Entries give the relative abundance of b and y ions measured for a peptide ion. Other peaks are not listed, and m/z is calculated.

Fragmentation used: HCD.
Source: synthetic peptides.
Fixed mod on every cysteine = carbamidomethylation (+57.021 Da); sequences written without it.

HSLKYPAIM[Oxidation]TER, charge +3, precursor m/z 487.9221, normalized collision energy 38
175.119 92 = y1;
225.098 100 = b2;
233.642 2 = b4++;
304.162 17 = y2;
315.174 24 = b5++;
333.168 2 = y5++;
338.182 29 = b3;
363.700 11 = b6++;
399.219 23 = b7++;
405.209 46 = y3;
417.213 36 = y7++;
466.277 27 = b4;
552.245 56 = y4;
629.341 17 = b5;
644.324 2 = b11++;
665.329 40 = y5;
736.366 37 = y6;
797.430 7 = b7;
833.419 38 = y7;
996.482 5 = y8

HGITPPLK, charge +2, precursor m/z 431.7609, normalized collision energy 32
147.113 55 = y1;
195.088 40 = b2;
205.113 2 = b4++;
253.640 49 = b5++;
260.197 11 = y2;
302.166 6 = b6++;
308.172 16 = b3;
357.250 20 = y3;
409.219 100 = b4;
454.302 82 = y4;
506.272 18 = b5;
555.350 14 = y5;
603.325 4 = b6;
668.434 5 = y6;
716.409 12 = b7;
725.456 35 = y7

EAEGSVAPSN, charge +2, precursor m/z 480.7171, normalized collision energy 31
133.061 46 = y1;
201.087 11 = b2;
220.093 32 = y2;
317.146 100 = y3;
330.130 6 = b3;
388.183 18 = y4;
644.289 5 = b7

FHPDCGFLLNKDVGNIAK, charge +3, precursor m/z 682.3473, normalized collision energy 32
147.113 11 = y1;
218.150 12 = y2;
285.135 100 = b2;
331.234 2 = y3;
502.298 8 = y5;
601.367 12 = y6;
714.266 5 = b6;
716.394 11 = y7;
772.372 3 = b13++;
774.914 9 = y14++;
832.427 6 = y15++;
844.489 8 = y8;
861.335 7 = b7;
880.954 60 = y16++;
958.532 13 = y9;
974.419 5 = b8;
1071.616 10 = y10;
1184.700 5 = y11

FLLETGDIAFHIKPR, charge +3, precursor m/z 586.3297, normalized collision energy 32
175.119 7 = y1;
261.160 77 = b2;
272.172 33 = y2;
325.708 9 = y5++;
374.244 9 = b3;
399.243 5 = y6++;
400.267 33 = y3;
434.761 13 = y7++;
491.303 25 = y8++;
503.286 5 = b4;
513.351 25 = y4;
548.817 8 = y9++;
577.327 32 = y10++;
627.851 95 = y11++;
650.410 35 = y5;
692.373 68 = y12++;
748.915 100 = y13++;
797.478 29 = y6;
805.457 11 = y14++;
868.515 35 = y7;
981.599 10 = y8;
1096.626 4 = y9;
1153.648 9 = y10;
1254.695 13 = y11

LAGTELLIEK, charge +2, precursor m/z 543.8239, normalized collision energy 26
147.113 3 = y1;
185.128 39 = b2;
242.150 5 = b3;
276.155 5 = y2;
343.198 2 = b4;
389.239 6 = y3;
423.253 1 = y7++;
451.763 1 = y8++;
472.240 2 = b5;
487.282 1 = y9++;
502.324 5 = y4;
585.324 2 = b6;
615.408 7 = y5;
698.408 2 = b7;
744.450 13 = y6;
811.492 1 = b8;
845.498 8 = y7;
902.519 100 = y8;
940.535 1 = b9;
973.556 40 = y9

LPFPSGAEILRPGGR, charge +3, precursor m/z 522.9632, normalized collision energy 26
175.119 1 = y1;
211.144 11 = b2;
358.213 7 = b3;
384.746 1 = y7++;
386.215 1 = y4;
455.265 1 = b4;
484.785 1 = y9++;
513.296 3 = y10++;
542.297 1 = b5;
556.812 8 = y11++;
605.339 100 = y12++;
670.356 1 = b7;
678.873 34 = y13++;
727.399 10 = y14++

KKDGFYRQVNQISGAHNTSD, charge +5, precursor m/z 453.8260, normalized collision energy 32
129.102 52 = b2++;
134.045 100 = y1;
221.077 10 = y2;
257.197 4 = b2;
372.224 3 = b3;
374.873 4 = b9+++;
412.888 26 = b10+++;
448.243 10 = b7++;
455.574 8 = b11+++;
512.272 11 = b8++;
561.806 39 = b9++;
618.828 96 = b10++;
648.666 4 = b17+++;
682.857 82 = b11++;
739.377 5 = b6;
846.944 6 = b15++

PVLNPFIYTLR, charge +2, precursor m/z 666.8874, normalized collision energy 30
175.119 42 = y1;
197.128 96 = b2;
288.203 6 = y2;
310.213 33 = b3;
424.255 46 = b4;
455.263 20 = y7++;
512.285 9 = y8++;
552.314 22 = y4;
812.466 13 = y6;
909.519 100 = y7;
1023.562 50 = y8;
1136.646 63 = y9